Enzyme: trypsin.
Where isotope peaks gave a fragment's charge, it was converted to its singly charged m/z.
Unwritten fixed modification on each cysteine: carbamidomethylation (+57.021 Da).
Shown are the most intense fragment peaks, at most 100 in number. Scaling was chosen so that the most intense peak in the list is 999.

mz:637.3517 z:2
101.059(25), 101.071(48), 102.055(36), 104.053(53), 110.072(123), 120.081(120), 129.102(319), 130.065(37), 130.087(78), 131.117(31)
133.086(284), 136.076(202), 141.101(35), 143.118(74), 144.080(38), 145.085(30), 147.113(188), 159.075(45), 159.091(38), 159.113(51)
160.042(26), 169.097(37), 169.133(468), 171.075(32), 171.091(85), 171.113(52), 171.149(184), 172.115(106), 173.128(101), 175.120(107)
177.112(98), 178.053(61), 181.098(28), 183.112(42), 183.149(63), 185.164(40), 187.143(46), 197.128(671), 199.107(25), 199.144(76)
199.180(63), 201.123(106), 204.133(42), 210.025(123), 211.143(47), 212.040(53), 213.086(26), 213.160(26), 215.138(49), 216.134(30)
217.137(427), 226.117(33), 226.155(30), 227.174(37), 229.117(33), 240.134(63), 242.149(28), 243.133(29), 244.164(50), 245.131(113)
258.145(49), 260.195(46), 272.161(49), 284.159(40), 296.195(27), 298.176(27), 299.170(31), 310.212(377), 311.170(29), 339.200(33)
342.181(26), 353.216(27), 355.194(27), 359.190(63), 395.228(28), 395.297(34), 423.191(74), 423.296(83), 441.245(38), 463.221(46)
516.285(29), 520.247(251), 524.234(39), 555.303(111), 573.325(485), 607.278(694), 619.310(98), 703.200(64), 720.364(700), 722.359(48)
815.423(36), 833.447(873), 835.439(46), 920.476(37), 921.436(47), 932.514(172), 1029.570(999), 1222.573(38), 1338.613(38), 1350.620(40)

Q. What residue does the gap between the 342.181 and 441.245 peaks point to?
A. For a gap of 99.064, the match is valine (V), with residue mass 99.068.

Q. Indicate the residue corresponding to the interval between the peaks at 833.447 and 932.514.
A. The distance between the peaks is 99.067, which fits the residue mass of valine (V), 99.068.

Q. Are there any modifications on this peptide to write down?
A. No modification to report.

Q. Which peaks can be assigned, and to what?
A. y_1 +R (175.120), y_5 (463.221), y_6 +G (520.247), y_7 +S (607.278), y_8 +L (720.364), y_9 +I (833.447), y_10 +V (932.514), y_11 +P (1029.570), b_2 +MI (245.131), b_3 +P (342.181), b_4 +V (441.245), y_9-H2O (815.423), a_2 (217.137), internal LSG-H2O (240.134), internal LSG (258.145), internal IPV (310.212), internal IPVI (423.296), imm M (104.053)

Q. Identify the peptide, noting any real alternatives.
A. MIPVILSGGSGSR
Probability: 99%

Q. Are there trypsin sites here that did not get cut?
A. No missed cleavages.

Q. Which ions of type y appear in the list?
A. y1, y5, y6, y7, y8, y9, y10 and y11.

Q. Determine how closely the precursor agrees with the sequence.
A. Calculated m/z: 637.3503; error: +2.2 ppm.